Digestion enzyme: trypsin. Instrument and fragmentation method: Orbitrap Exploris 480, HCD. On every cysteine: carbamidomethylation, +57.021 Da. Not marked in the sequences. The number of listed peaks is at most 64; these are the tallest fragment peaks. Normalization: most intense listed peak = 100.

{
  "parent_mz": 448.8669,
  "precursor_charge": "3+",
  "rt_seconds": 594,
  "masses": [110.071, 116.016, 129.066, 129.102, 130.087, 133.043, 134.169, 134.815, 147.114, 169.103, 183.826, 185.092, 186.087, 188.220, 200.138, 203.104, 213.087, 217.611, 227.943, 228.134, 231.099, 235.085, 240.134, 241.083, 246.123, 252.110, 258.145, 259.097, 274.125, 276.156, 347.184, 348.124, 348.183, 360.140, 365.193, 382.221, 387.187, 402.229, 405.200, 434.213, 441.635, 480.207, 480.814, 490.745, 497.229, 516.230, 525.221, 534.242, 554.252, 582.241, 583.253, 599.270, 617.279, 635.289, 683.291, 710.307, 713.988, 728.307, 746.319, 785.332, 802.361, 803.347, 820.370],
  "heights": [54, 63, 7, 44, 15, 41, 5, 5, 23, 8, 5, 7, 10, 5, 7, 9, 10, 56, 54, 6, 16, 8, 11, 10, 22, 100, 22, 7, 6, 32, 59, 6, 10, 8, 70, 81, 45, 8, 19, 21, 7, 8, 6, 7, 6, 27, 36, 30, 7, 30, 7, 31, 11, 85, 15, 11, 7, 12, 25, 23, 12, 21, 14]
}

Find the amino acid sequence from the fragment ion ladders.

With m/z 448.8669 and charge 3+, the precursor has a neutral mass of 1343.579 Da.

For the y series, read from the C-terminus and start from water plus a proton (19.018):
y1 147.114: +128.096 = K
y2 276.156: +129.042 = E
y3 405.200: +129.044 = E
y4 534.242: +129.042 = E
y5 635.289: +101.047 = T
y7 820.370: +185.081 = a gap, perhaps A + N, or G + Q
End of the y ladder to MH+: 524.22 = residues left unassigned

b series, N-terminal end first, starting from the mass of a proton (1.007):
b2 252.110: +251.103 = a gap, perhaps H + N
b3 365.193: +113.083 = L/I
b4 525.221: +160.028 = C(+57.02)
b5 582.241: +57.020 = G
b6 710.307: +128.066 = Q

What the steps support is [gap 251.103]LCGQTEEEK; they leave the rest open. Mass does not tell L from I, so L stands for either.

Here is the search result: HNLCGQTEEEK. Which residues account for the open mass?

251.103 Da is HN, whose residues add up to 251.102.
The whole peptide comes to 1343.578 Da, against 1343.579 measured.

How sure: very strong, 99%
Annotated peaks:
110.071 → immonium H
129.102 → y1-H2O
130.087 → y1-NH3
133.043 → immonium C(cam)
147.114 → y1
186.087 → int(GQ)
200.138 → int(NL-CO)
203.104 → y3 2+
213.087 → int(TE-H2O)
228.134 → int(NL)
231.099 → int(TE)
235.085 → b2-NH3
252.110 → b2
258.145 → y2-H2O
276.156 → y2
347.184 → b3-H2O
360.140 → int(TEE)
365.193 → b3
387.187 → y3-H2O
405.200 → y3
497.229 → a4
516.230 → y4-H2O
525.221 → b4
534.242 → y4
554.252 → a5
582.241 → b5
617.279 → y5-H2O
635.289 → y5
710.307 → b6
746.319 → y6-NH3
802.361 → y7-H2O
803.347 → y7-NH3
820.370 → y7